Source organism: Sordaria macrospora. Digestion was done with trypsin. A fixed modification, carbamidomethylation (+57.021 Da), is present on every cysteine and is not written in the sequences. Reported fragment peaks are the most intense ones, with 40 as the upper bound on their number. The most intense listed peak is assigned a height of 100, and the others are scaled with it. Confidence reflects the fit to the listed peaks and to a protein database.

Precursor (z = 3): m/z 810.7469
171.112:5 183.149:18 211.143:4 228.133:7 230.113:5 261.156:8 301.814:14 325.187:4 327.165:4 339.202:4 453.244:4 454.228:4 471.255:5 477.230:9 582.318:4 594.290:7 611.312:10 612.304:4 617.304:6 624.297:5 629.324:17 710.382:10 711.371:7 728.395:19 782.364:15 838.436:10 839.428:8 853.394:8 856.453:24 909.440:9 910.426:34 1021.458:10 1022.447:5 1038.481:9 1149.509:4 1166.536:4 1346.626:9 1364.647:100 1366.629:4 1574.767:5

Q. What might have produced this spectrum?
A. QTIQSAVQPLPTQQGAGTFSENK (firm, 99%)

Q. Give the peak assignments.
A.
y_2 +NK: 261.156
y_4 +SE: 477.230
y_5 +F: 624.297
y_7 +GT: 782.364
y_8 +A: 853.394
y_9 +G: 910.426
y_10 +Q: 1038.481
y_11 +Q: 1166.536
y_13 +PT: 1364.647
y_15 +PL: 1574.767
b_2 +QT: 230.113
b_4 +IQ: 471.255
b_6 +SA: 629.324
b_7 +V: 728.395
b_8 +Q: 856.453
y_10-NH3: 1021.458
y_11-NH3: 1149.509
y_13-H2O: 1346.626
b_3-H2O: 325.187
b_4-H2O: 453.244
b_4-NH3: 454.228
b_6-H2O: 611.312
b_6-NH3: 612.304
b_7-H2O: 710.382
b_7-NH3: 711.371
b_8-H2O: 838.436
b_8-NH3: 839.428
int. AV: 171.112
int. PL-CO: 183.149
int. PL: 211.143
int. VQ: 228.133
int. PTQ: 327.165
int. QPL: 339.202